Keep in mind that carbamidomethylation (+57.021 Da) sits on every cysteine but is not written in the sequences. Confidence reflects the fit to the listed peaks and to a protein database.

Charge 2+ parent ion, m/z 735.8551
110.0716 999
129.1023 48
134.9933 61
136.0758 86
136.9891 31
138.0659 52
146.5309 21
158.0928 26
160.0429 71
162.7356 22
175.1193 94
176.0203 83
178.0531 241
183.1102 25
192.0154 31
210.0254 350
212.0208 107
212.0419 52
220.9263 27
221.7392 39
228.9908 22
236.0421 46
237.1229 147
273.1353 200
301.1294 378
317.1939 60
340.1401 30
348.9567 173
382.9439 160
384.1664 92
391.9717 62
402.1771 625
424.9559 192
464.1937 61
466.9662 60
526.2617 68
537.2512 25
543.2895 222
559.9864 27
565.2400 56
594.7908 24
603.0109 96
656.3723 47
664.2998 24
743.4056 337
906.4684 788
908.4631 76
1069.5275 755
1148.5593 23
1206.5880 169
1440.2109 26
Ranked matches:
1. TYHYYSLPEAAR [very strong, 99%]
Molecular formula: C68H95N17O20
Error: +1.2 ppm
Explained intensity: 69%
Bonds covered: 8 of 11
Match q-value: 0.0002
Measured neutral mass: 1469.696 Da
Assigned peaks: {"175.1193": "y1", "317.1939": "y3", "543.2895": "y5", "656.3723": "y6", "743.4056": "y7", "906.4684": "y8", "1069.5275": "y9", "1206.5880": "y10", "402.1771": "b3", "565.2400": "b4", "158.0928": "y1-17", "526.2617": "y5-17", "594.7908": "y10-18(2+)", "384.1664": "b3-18", "237.1229": "a2", "273.1353": "internal-YH-28", "301.1294": "internal-YH", "464.1937": "internal-YHY", "110.0716": "imm. H", "136.0758": "imm. Y"}

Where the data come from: Cleaved with trypsin. Measured on Orbitrap Fusion. The software merged each recognised isotope cluster into one peak at charge 1.